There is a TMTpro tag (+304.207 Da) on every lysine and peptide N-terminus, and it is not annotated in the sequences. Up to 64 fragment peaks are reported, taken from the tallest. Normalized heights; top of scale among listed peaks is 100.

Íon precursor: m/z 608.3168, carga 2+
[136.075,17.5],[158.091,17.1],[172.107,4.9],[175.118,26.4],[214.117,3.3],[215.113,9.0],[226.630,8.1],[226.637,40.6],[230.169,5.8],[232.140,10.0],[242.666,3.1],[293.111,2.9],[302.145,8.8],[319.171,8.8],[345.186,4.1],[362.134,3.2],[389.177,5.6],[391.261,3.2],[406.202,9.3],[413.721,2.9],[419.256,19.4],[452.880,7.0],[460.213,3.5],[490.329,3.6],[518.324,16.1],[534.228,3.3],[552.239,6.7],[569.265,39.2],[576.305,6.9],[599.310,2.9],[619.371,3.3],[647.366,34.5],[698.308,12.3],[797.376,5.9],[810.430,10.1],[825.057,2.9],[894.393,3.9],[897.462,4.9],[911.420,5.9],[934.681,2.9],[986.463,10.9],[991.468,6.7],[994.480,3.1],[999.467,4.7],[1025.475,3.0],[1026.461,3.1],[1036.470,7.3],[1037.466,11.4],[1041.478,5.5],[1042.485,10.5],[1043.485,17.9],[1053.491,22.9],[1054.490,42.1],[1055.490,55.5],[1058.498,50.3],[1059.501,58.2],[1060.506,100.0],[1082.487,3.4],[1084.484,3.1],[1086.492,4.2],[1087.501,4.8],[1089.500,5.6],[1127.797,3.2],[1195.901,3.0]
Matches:
#1 NVEYSSGR, probability 99%
Mods: only the fixed ones; Calculated mass: 1214.6216 Da; Species: Mus musculus; Precursor neutral mass: 1214.619 Da; Residues whose order the peaks leave open: none
Peak annotations: y5 569.265 | b3 647.366 | y1 175.118 | b1 419.256 | Imm-Y 136.075 | y1-NH3 158.091 | b2 518.324 | y6 698.308 | b4 810.430 | y2 232.140 | y4 406.202 | y2-NH3 215.113 | y3-NH3 302.145 | y3 319.171 | y5-NH3 552.239 | y7 797.376 | y4-NH3 389.177 | b5 897.462 | a2 490.329 | a3 619.371 | a1 391.261 | p-H2O²⁺ 599.310

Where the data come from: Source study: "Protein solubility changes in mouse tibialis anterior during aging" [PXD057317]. Species: Mus musculus. The enzyme used for digestion was trypsin. These are HCD spectra acquired on Orbitrap Exploris 480.